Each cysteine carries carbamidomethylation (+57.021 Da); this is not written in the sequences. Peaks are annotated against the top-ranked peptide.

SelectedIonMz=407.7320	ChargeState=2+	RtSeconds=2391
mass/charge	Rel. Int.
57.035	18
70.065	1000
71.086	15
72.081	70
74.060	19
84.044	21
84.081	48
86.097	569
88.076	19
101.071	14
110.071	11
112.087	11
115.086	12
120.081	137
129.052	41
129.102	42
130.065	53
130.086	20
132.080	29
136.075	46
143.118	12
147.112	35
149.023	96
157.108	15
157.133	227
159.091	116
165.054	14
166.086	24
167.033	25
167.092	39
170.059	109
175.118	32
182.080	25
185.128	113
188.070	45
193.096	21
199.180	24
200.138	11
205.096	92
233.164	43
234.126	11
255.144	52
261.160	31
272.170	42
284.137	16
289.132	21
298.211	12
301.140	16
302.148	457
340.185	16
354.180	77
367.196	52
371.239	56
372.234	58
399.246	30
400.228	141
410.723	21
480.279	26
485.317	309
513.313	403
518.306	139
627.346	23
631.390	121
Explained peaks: 205.096 -> y1+ +W; 302.148 -> y2+ +P; 400.228 -> b4+; 513.313 -> b5+ +L; 284.137 -> b3-NH3+; 372.234 -> a4+; 485.317 -> a5+; 70.065 -> immonium P; 72.081 -> immonium V; 86.097 -> immonium L/I; 112.087 -> immonium R-NH3; 159.091 -> immonium W
Rank 1: RSGVLPW (leaning)
Observed mass: 813.449 Da

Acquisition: Recorded for this sample: genotype: wild type; material: liver. For digestion, trypsin was used. These are HCD spectra.